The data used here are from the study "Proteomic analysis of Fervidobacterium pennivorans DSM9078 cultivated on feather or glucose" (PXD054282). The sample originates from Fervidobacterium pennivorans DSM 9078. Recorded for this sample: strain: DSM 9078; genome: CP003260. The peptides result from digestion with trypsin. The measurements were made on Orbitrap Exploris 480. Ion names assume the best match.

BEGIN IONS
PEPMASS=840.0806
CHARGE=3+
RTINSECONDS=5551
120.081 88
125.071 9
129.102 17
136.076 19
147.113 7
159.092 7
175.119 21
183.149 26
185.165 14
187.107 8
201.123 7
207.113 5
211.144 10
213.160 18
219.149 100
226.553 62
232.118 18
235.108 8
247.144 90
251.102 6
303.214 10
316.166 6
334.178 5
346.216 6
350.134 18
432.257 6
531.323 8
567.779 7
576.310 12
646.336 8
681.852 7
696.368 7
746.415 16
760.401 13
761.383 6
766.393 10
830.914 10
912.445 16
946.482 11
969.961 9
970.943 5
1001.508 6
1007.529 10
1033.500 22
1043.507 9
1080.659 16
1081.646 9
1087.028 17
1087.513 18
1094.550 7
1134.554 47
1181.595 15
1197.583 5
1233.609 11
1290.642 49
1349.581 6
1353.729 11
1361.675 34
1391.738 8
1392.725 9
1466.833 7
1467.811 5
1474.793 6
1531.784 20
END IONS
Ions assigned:
* 175.119 = y1 +R
* 303.214 = y2 +K
* 432.257 = y3 +E
* 531.323 = y4 +V
* 760.401 = y6 +ND
* 946.482 = y7 +W
* 1033.500 = y8 +S
* 1134.554 = y9 +T
* 567.779 = y9 2+
* 1233.609 = y10 +V
* 1290.642 = y11 +G
* 1361.675 = y12 +A
* 1474.793 = y13 +L
* 1531.784 = y14 +G
* 766.393 = y14 2+
* 830.914 = y15 2+ +E
* 912.445 = y16 2+ +Y
* 969.961 = y17 2+ +D
* 1043.507 = y18 2+ +F
* 1087.028 = y19 2+ +S
* 247.144 = b2 +VF
* 346.216 = b3 +V
* 219.149 = a2
* 187.107 = internal VS
* 201.123 = internal VT
* 207.113 = internal SF-CO
* 235.108 = internal SF
* 316.166 = internal FVS-H2O
* 334.178 = internal FVS
* 350.134 = internal SFD
* 120.081 = Imm-F
* 136.076 = Imm-Y
* 159.092 = Imm-W
Candidate sequences: {"VFVSFDYEGLAGVTSWNDVEKR": "firm"}
Elemental formula: C115H168N28O36; Calculated monoisotopic mass: 2517.2176 Da; Intensity explained: 65%; Backbone bonds with an ion: 19 of 21; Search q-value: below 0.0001; Taxon: Fervidobacterium pennivorans; Order taken from the database: V1-F2, N17-D18